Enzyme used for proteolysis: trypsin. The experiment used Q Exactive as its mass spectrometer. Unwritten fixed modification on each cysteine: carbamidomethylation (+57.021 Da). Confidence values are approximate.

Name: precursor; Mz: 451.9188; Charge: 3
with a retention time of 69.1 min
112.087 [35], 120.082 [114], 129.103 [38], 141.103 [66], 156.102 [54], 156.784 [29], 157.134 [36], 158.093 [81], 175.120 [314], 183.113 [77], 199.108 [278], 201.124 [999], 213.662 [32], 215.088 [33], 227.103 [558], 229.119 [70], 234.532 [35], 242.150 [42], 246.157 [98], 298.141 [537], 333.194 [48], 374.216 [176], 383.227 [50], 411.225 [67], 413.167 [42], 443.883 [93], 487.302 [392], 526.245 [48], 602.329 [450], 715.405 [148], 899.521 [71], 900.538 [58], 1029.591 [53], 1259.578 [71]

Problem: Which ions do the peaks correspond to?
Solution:
112.087 → immonium R-NH3
158.093 → y1-NH3
175.120 → y1
199.108 → int. PE-CO
201.124 → a2
227.103 → int. PE
229.119 → b2
242.150 → int. LQ
246.157 → y2
298.141 → int. PEA
374.216 → y3
411.225 → int. LPEA
487.302 → y4
526.245 → b5
602.329 → y5
715.405 → y6
899.521 → y8

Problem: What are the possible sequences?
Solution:
1) DLPEALLDLQAR [almost certain]

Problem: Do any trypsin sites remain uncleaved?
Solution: No missed sites.

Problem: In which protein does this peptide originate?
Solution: PASTA domain-containing protein (HMPREF9195_02213, A0AA87NNZ9, Treponema medium), residues 55 to 66.

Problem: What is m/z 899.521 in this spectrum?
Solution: That's y8 at m/z 899.521, in other words the last 8 residues (ALLDLQAR), charge 1+.